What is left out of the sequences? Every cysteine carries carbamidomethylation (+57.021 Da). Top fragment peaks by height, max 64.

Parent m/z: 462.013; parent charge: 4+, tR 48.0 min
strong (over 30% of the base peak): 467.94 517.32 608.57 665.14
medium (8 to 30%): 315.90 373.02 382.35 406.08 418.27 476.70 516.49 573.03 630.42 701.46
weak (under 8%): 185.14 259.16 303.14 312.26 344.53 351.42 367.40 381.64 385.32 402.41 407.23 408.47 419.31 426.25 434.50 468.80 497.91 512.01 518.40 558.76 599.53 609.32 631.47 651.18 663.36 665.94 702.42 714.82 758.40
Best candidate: KVAAGHELQPLAIVDQR
Conf.: 99%
Not ruled out: none
Calculated monoisotopic mass: 1844.0268 Da
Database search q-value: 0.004
Measured neutral mass: 1844.023 Da
Stretches of unproven order: K1-Q9, Q16-R17
Peak labels: y4^2 259.16 | y2 303.14 | y5^2 315.90 | y6^2 351.42 | b11^3 382.35 | b12^3 406.08 | y3 418.27 | y3 M+1 419.31 | b9^2 467.94 | b14^3 476.70 | b10^2 516.49 | y4 517.32 | y4 M+1 518.40 | b11^2 573.03 | b12^2 608.57 | y5 630.42 | y5 M+1 631.47 | b13^2 665.14 | y6 701.46 | y6 M+1 702.42

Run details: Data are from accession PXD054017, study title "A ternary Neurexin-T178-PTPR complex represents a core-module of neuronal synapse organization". The study covers Mus musculus and Rattus norvegicus. Experimental condition: material: brain membrane fraction; treatment: affinity purification with anti-NXPH3; method: Orbitrap Elite, CID top10. Digestion of the proteins employed trypsin. Fragmentation | CID. Expect fragment mass errors of up to 0.5 m/z.